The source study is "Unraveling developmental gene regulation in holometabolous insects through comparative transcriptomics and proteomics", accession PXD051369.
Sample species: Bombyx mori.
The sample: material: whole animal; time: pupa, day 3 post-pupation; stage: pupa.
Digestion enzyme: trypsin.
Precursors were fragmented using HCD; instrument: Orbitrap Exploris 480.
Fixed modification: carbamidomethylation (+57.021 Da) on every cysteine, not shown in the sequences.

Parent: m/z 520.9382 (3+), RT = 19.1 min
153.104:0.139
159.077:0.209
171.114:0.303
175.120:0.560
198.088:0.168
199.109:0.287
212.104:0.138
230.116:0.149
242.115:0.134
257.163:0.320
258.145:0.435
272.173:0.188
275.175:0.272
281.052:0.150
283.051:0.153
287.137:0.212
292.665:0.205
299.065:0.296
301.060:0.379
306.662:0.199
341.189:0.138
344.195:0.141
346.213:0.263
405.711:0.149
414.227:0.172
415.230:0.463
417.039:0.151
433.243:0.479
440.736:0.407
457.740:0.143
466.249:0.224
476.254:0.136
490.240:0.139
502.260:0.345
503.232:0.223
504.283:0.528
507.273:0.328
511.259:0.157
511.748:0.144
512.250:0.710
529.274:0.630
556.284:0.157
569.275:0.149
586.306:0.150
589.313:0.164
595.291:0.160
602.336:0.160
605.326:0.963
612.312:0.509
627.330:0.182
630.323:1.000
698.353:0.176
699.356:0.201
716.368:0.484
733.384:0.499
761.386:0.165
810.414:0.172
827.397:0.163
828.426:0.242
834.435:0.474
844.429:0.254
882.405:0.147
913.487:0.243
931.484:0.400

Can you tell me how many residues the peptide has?
Its length is 16 residues.

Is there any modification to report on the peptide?
No modifications to list.

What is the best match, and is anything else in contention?
KGSAANTPTQTASAQK
Assignment confidence: confident

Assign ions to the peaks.
int SA = 159.077 | b5-H2O++ = 199.109 | int TQ-H2O = 212.104 | int TQ = 230.116 | y2-H2O = 257.163 | y2-NH3 = 258.145 | y2 = 275.175 | int ANT = 287.137 | b7-H2O++ = 306.662 | b4 = 344.195 | y3 = 346.213 | b9-H2O++ = 405.711 | b5 = 415.230 | y4 = 433.243 | y9-NH3++ = 457.740 | y9++ = 466.249 | y5 = 504.283 | b6-H2O = 511.259 | b6-NH3 = 512.250 | b6 = 529.274 | y6 = 605.326 | b7-H2O = 612.312 | b7 = 630.323 | y7-NH3 = 716.368 | y7 = 733.384 | b9-H2O = 810.414 | b9 = 828.426 | y8 = 834.435 | y9-H2O = 913.487 | y9 = 931.484

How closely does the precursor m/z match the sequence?
Error in ppm: +1.6 (calculated m/z 520.9374).

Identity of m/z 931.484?
The annotation at m/z 931.484 is y9, which stands for the last 9 residues (PTQTASAQK), charge 1+.